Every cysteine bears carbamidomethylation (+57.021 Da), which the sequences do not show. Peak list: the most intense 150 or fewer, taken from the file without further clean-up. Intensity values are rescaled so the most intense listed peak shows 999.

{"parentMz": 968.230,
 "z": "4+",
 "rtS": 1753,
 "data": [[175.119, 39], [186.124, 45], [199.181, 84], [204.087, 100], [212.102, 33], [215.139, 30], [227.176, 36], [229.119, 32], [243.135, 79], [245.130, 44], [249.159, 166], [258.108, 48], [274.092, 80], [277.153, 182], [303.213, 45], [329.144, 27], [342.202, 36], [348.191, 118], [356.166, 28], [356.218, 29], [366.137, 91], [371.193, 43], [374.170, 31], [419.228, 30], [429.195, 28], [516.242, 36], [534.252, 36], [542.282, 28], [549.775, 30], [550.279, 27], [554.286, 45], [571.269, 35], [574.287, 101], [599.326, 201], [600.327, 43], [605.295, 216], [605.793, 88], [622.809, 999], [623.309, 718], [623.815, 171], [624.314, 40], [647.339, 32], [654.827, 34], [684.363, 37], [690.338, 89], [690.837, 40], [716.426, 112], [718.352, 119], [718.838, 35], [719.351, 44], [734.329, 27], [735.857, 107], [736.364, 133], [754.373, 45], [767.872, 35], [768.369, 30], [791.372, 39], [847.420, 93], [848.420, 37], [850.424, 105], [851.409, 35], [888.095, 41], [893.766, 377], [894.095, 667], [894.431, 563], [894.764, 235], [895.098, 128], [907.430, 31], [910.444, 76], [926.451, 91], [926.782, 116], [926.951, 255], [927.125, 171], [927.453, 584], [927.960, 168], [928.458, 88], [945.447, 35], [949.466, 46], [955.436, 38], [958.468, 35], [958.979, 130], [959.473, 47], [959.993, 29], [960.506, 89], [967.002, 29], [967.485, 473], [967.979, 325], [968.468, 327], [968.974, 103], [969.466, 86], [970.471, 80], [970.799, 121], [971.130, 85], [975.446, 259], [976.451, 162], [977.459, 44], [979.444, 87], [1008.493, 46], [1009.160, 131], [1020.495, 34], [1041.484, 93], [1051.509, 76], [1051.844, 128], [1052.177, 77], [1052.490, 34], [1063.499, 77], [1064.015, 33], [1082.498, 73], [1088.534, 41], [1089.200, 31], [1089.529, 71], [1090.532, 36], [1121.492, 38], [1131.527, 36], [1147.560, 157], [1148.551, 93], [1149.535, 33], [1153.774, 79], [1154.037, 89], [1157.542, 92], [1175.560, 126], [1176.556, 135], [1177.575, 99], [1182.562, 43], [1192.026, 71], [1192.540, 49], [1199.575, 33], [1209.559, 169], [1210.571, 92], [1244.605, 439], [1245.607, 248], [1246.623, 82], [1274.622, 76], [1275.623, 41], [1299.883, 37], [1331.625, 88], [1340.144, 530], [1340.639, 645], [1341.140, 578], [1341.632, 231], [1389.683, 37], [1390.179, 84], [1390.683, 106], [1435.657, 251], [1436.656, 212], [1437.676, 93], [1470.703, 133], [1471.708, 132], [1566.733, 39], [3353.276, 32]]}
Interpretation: YLAADALELMVPGGWRPGTGSQQPEPPAEGGHPGAAQR at M+1 0.90
Chemical formula: C169H258N50O53S
Calculated monoisotopic mass: 3867.8751 Da
Intensity explained: 60%
Bonds covered: 18 of 37
Protein: TNFAIP3-interacting protein 2 (TNIP2, Q8NFZ5)
Species: Homo sapiens
Neutral mass: 3868.891 Da (M+1 peak)
Peak annotations: y_1 175.119; y_6 599.326; y_9 850.424; y_12 1147.560; y_12^2 574.287; y_13 1244.605; y_13^2 622.809; y_15 1470.703; y_15^2 735.857; y_18^2 907.430; y_22^2 1063.499; y_27^2 1340.144; y_27^3 893.766; y_28^2 1389.683; b_2 277.153; b_3 348.191; b_4 419.228; b_5 534.252; b_6 605.295; b_8 847.420; b_9 960.506; b_18^2 949.466; y_16-NH3^2 791.372; y_19-H2O^2 926.951; y_27-NH3^2 1331.625; b_5-H2O 516.242; a_2 249.159; precursor^4 967.979; internal PGG 212.102; internal LE-CO 215.139; internal LE 243.135; internal LM 245.130; internal AAD 258.108; internal AADA 329.144; internal LEL 356.218; internal LAAD 371.193; internal TGSQ 374.170; internal DALE 429.195; internal PGGWR 554.286; y_6 13C 600.327; y_13^2 13C 623.309; y_13^2 13C2 623.815; y_13^2 13C3 624.314; y_15^2 13C 736.364; b_8 13C 848.420; y_27^3 13C 894.095; y_27^3 13C2 894.431; y_27^3 13C3 894.764; y_19-H2O^2 13C 927.453; y_19-H2O^2 13C2 927.960; y_19-H2O^2 13C3 928.458; y_13 13C 1245.607; y_27^2 13C 1340.639; y_27^2 13C2 1341.140; y_27^2 13C3 1341.632; y_28^2 13C 1390.179; y_28^2 13C2 1390.683; y_15 13C 1471.708

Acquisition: The sample was prepared from Homo sapiens. Virotrap traps protein complexes inside HIV-1 GAG-based virus-like particles released from HEK293T cells, avoiding cell lysis. Particles were purified and analysed by LC-MS/MS for several GAG-bait fusions (A20 with and without TNF, FADD, MYD88, NEMO, RNF41, TANK) against 19 unrelated control experiments. Small-molecule targets were also trapped using a GAG-eDHFR bait with methotrexate-linked simvastatin, tamoxifen or reversine versus DMSO. The sample: strain: HEK293T; material: virus-like particles; genotype: GAG-A20 (TNFAIP3) bait; treatment: TNF stimulation. The protease here was trypsin. The data were collected using HCD fragmentation.